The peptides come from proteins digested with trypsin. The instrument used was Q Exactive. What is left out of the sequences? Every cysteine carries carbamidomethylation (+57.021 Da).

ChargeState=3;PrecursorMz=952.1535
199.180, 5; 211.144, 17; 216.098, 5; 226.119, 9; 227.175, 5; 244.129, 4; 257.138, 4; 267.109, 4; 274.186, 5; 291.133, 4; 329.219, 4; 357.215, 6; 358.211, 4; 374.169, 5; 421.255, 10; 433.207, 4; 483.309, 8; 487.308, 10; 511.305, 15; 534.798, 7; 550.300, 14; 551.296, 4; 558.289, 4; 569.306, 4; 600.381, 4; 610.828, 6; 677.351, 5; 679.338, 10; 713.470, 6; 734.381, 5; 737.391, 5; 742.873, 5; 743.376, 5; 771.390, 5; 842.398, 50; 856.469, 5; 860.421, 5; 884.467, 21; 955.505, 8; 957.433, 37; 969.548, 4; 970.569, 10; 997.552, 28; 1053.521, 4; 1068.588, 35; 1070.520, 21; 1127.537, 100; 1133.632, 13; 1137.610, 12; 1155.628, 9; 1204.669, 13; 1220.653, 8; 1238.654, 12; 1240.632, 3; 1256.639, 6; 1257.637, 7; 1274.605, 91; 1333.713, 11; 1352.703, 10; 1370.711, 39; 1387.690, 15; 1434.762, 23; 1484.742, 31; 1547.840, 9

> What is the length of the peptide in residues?
The peptide is 24 residues long.

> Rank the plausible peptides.
1. IIFHPEFLASTNPLFGLDYEEFVR [99%]

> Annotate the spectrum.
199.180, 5 a2; 211.144, 17 int. PL; 216.098, 5 int. TN; 226.119, 9 ?; 227.175, 5 b2; 244.129, 4 ?; 257.138, 4 ?; 267.109, 4 ?; 274.186, 5 y2; 291.133, 4 ?; 329.219, 4 ?; 357.215, 6 ?; 358.211, 4 int. PLF; 374.169, 5 int. PEF; 421.255, 10 y3; 433.207, 4 int. FGLD; 483.309, 8 a4; 487.308, 10 ?; 511.305, 15 b4; 534.798, 7 b9 2+; 550.300, 14 y4; 551.296, 4 ?; 558.289, 4 int. PEFLA; 569.306, 4 b10-H2O 2+; 600.381, 4 ?; 610.828, 6 ?; 677.351, 5 b12-NH3 2+; 679.338, 10 y5; 713.470, 6 ?; 734.381, 5 b13 2+; 737.391, 5 b6; 742.873, 5 y12 2+; 743.376, 5 y12 2+ isotope; 771.390, 5 ?; 842.398, 50 y6; 856.469, 5 a7; 860.421, 5 ?; 884.467, 21 b7; 955.505, 8 ?; 957.433, 37 y7; 969.548, 4 ?; 970.569, 10 ?; 997.552, 28 b8; 1053.521, 4 ?; 1068.588, 35 b9; 1070.520, 21 y8; 1127.537, 100 y9; 1133.632, 13 ?; 1137.610, 12 b10-H2O; 1155.628, 9 b10; 1204.669, 13 ?; 1220.653, 8 ?; 1238.654, 12 b11-H2O; 1240.632, 3 ?; 1256.639, 6 ?; 1257.637, 7 ?; 1274.605, 91 y10; 1333.713, 11 ?; 1352.703, 10 b12-H2O; 1370.711, 39 b12; 1387.690, 15 y11; 1434.762, 23 ?; 1484.742, 31 y12; 1547.840, 9 ?

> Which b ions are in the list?
b2, b4, b6, b7, b8, b9, b10, b12 and b13.